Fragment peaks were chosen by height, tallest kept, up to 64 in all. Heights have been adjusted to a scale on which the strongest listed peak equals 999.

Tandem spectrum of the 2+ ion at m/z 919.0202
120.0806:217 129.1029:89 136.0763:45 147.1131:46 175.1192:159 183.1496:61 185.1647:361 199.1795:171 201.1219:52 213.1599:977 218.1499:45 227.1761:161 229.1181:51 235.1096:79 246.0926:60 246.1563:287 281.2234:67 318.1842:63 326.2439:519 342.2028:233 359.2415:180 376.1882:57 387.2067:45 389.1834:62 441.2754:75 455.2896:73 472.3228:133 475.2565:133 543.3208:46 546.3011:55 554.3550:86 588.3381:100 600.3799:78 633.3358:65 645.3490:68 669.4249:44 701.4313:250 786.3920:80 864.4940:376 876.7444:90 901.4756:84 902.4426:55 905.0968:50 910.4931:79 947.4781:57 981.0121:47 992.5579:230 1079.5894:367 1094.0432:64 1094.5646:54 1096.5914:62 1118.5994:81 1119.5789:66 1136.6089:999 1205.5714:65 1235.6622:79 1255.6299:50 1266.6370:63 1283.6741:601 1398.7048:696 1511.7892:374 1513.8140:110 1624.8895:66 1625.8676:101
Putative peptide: VLILDFGSQYTQLIAR
Conf.: confident
Theoretical neutral mass: 1836.0145 Da
Matched intensity: 78%
Organism: Cellulophaga lytica
Neutral mass: 1836.026 Da
Order not fixed by the main ion series: V1-L2
Assigned peaks:
120.0806 217 immonium F
129.1029 89 n/a
136.0763 45 immonium Y
147.1131 46 n/a
175.1192 159 y1
183.1496 61 n/a
185.1647 361 a2
199.1795 171 internal LI-CO
201.1219 52 internal LD-CO
213.1599 977 b2
218.1499 45 n/a
227.1761 161 internal LI
229.1181 51 internal LD
235.1096 79 n/a
246.0926 60 n/a
246.1563 287 y2
281.2234 67 n/a
318.1842 63 n/a
326.2439 519 b3
342.2028 233 internal ILD
359.2415 180 y3
376.1882 57 internal LDF
387.2067 45 n/a
389.1834 62 n/a
441.2754 75 n/a
455.2896 73 internal LILD
472.3228 133 y4
475.2565 133 n/a
543.3208 46 n/a
546.3011 55 n/a
554.3550 86 b5
588.3381 100 n/a
600.3799 78 y5
633.3358 65 y11-H2O++
645.3490 68 n/a
669.4249 44 n/a
701.4313 250 b6
786.3920 80 n/a
864.4940 376 y7
876.7444 90 n/a
901.4756 84 n/a
902.4426 55 n/a
905.0968 50 n/a
910.4931 79 precursor-NH3++
947.4781 57 n/a
981.0121 47 n/a
992.5579 230 y8
1079.5894 367 y9
1094.0432 64 n/a
1094.5646 54 n/a
1096.5914 62 n/a
1118.5994 81 b10-H2O
1119.5789 66 b10-NH3
1136.6089 999 b10
1205.5714 65 n/a
1235.6622 79 n/a
1255.6299 50 n/a
1266.6370 63 y11-NH3
1283.6741 601 y11
1398.7048 696 y12
1511.7892 374 y13
1513.8140 110 n/a
1624.8895 66 n/a
1625.8676 101 n/a

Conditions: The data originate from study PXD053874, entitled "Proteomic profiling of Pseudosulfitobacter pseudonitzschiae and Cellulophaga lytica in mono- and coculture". Species listed for the study: Cellulophaga lytica and Pseudosulfitobacter pseudonitzschiae. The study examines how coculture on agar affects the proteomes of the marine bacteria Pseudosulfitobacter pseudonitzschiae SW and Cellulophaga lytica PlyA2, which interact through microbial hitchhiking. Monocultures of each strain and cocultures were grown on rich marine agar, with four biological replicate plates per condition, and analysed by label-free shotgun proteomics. Proteolysis: trypsin. Measured on Orbitrap Exploris 480 (HCD).